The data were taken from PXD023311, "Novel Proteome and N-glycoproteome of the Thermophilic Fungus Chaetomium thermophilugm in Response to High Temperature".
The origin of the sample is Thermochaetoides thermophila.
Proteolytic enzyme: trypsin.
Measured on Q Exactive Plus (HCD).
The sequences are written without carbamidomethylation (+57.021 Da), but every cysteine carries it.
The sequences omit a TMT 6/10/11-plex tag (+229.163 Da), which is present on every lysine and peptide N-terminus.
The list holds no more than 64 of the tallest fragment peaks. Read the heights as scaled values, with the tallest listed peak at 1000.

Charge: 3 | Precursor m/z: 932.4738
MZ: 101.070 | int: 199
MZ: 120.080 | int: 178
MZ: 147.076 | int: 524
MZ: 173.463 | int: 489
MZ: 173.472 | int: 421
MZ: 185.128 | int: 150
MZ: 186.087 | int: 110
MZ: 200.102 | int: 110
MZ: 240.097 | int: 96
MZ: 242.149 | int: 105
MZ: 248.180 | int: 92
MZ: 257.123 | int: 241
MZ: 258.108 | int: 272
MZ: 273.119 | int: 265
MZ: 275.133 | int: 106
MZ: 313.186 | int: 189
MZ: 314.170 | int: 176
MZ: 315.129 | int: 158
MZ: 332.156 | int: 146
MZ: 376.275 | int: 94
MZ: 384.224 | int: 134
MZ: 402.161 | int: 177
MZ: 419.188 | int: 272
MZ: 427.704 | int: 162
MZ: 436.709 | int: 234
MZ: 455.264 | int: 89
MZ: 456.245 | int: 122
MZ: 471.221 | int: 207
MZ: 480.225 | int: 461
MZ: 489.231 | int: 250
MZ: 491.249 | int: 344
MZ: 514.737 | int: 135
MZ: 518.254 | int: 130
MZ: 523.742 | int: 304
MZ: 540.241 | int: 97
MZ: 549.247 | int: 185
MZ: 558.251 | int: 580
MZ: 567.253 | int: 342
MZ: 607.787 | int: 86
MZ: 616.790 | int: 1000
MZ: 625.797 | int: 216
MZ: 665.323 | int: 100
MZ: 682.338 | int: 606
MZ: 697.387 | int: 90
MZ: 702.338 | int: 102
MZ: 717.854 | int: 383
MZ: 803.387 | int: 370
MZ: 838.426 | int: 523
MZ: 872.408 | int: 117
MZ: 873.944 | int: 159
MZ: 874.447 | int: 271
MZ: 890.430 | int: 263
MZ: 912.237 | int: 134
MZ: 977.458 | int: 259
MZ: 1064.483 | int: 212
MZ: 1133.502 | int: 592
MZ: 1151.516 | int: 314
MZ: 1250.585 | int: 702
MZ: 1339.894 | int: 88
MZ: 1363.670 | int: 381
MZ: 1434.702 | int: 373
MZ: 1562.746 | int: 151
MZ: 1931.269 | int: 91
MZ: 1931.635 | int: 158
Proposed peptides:
#1 CTPGGTSSSSVLAQIAALEAFVSGQQ | 99%
Mods: only the fixed ones
Elemental formula: C116[13C]4H196N31[15N]O42S
Precursor mass error: -0.5 ppm
Explained intensity: 46%
Source protein: argininosuccinate lyase (CTHT_0047460, G0S9W9)
Species: Chaetomium thermophilum
Precursor neutral mass: 2794.400 Da
Specificity: one end was not made by the enzyme
Annotation:
  147.08 y1
  275.13 y2
  332.16 y3
  419.19 y4
  518.25 y5
  665.32 y6
  491.25 b2
  702.34 b5
  803.39 b6
  890.43 b7
  977.46 b8
  1064.48 b9
  1151.52 b10
  1250.59 b11
  1363.67 b12
  1434.70 b13
  1562.75 b14
  257.12 y2-18
  258.11 y2-17
  315.13 y3-17
  402.16 y4-17
  872.41 b7-18
  1133.50 b10-18
  273.12 SGQ internal
  313.19 LAQ internal
  314.17 ALE internal
  384.22 AQIA internal
  101.07 imm(Q)
  120.08 imm(F)